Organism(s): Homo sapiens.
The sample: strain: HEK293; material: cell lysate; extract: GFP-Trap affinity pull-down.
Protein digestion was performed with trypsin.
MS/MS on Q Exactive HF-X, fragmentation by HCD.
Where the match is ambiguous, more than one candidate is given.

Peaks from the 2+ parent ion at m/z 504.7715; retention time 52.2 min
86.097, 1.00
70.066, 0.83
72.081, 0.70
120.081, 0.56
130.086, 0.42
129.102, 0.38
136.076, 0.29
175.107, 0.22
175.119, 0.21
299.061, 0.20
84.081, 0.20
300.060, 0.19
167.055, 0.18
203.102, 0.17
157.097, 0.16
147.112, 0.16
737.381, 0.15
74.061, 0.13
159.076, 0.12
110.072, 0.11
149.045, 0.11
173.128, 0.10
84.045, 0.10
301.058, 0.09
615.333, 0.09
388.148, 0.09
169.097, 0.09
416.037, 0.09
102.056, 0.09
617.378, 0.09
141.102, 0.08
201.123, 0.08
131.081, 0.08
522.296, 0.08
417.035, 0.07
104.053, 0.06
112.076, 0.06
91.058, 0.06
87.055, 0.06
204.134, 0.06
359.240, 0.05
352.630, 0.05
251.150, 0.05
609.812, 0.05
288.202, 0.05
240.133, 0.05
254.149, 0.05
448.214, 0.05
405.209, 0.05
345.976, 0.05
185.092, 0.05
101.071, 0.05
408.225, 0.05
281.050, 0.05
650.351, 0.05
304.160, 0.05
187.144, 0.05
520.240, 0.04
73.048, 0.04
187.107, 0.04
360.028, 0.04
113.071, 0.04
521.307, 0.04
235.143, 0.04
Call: ASLSEIGFGK [0.99]
Chemical formula: C45H73N11O15
Calculated mass: 1007.5288 Da
Intensity explained: 39%
Bond coverage: 7 of 9
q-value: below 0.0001
Order taken from the database: A1-S2, G7-F8
Assigned peaks:
Imm-E-H2O 84.045
Imm-K-NH3 84.081
Imm-L/I 86.097
Imm-E 102.056
Imm-F 120.081
y(1)-H2O 129.102
y(1)-NH3 130.086
a(2) 131.081
y(1) 147.112
b(2) 159.076
y(2)-NH3 187.107
y(2) 204.134
b(3)-H2O 254.149
y(4) 408.225
y(5) 521.307
y(6) 650.351
y(7) 737.381